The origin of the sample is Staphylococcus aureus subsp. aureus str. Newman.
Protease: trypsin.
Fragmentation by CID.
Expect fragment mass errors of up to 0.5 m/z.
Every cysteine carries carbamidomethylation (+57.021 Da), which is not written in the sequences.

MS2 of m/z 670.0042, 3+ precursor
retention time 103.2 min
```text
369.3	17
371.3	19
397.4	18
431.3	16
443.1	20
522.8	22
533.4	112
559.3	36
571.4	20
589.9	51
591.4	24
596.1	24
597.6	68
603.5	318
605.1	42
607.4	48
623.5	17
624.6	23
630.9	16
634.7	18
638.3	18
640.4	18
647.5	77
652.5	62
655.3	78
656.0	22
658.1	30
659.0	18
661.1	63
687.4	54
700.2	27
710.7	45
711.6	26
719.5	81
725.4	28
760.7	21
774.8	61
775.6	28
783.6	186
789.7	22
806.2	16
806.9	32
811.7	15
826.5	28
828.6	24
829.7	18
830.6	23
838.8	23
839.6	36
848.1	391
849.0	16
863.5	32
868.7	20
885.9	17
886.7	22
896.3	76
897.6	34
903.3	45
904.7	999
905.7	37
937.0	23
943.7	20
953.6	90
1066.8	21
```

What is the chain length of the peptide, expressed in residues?
Peptide length = 16 residues.

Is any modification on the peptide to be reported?
Yes. Modification(s): a heavy SILAC label on R16.

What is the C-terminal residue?
Residue: arginine (R).

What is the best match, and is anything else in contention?
SILEQQMIHQLQQMDR[Label:13C(6)15N(4)]
Probability correct: 0.99

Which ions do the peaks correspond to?
* 559.3 = y4
* 687.4 = y5
* 533.4 = y8^2+
* 589.9 = y9^2+
* 655.3 = y10^2+
* 719.5 = y11^2+
* 783.6 = y12^2+
* 848.1 = y13^2+
* 904.7 = y14^2+
* 603.5 = y14^3+
* 725.4 = b12^2+